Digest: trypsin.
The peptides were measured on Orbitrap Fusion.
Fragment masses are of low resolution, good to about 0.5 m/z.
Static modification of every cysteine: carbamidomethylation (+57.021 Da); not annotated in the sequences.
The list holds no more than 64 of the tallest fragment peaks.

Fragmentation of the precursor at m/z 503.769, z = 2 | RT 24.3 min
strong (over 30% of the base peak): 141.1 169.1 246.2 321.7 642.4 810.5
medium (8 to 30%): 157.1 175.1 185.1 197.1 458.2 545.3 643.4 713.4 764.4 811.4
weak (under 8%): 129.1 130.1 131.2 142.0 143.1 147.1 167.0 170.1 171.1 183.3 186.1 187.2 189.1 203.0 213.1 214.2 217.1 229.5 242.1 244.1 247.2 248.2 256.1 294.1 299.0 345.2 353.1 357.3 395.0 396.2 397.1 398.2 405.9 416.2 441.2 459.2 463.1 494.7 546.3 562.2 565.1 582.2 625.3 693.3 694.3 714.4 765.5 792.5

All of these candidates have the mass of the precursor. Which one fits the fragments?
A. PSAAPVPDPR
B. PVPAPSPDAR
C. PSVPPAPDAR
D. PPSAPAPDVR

B = PVPAPSPDAR.

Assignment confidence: near certain
Ions assigned: 169.1: a2, 642.4: y6, 810.5: y8, 246.2: y2, 321.7: y6++, 458.2: y4, 811.4: y8 iso1, 197.1: b2, 643.4: y6 iso1, 713.4: y7, 545.3: y5, 175.1: y1, 157.1: y1-H2O, 459.2: y4 iso1, 714.4: y7 iso1, 441.2: y4-NH3, 625.3: y6-NH3, 294.1: b3, 546.3: y5 iso1